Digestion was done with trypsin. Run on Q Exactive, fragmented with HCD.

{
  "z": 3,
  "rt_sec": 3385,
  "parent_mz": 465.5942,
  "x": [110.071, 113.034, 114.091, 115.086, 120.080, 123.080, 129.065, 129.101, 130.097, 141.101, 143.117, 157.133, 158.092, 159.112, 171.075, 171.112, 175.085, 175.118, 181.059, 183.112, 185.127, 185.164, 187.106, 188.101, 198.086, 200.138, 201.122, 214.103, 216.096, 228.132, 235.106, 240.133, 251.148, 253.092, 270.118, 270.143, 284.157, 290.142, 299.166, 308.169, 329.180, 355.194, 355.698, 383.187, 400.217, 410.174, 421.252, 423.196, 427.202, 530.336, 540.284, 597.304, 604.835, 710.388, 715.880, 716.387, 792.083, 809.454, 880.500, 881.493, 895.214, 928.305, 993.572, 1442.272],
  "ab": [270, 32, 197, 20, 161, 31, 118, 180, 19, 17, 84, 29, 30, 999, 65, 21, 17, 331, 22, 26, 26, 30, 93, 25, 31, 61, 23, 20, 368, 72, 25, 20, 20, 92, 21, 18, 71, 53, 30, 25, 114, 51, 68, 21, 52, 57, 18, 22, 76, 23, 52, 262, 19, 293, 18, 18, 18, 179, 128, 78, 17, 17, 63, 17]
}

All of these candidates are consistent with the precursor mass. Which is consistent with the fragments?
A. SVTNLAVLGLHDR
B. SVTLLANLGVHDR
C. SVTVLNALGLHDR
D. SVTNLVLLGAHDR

Option A, SVTNLAVLGLHDR.

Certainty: very high
Fragment matches: imm. H at 110.07, int AV-CO at 143.12, int LA-CO at 157.13, y1-NH3 at 158.09, a2 at 159.11, int AV at 171.11, y1 at 175.12, int VT-H2O at 183.11, int LA at 185.13, b2 at 187.11, int TN-CO at 188.10, int TN-H2O at 198.09, int NL-CO at 200.14, int VT at 201.12, y3^2 at 214.10, int TN at 216.10, int NL at 228.13, int LH at 251.15, int HD at 253.09, b3-H2O at 270.14, y2 at 290.14, int NLA at 299.17, int GLH at 308.17, int TNL at 329.18, y6^2 at 355.70, int TNLA at 400.22, y3-NH3 at 410.17, int LGLH at 421.25, int GLHD at 423.20, y3 at 427.20, y4 at 540.28, y5 at 597.30, y11^2 at 604.84, y6 at 710.39, y7 at 809.45, y8 at 880.50, y9 at 993.57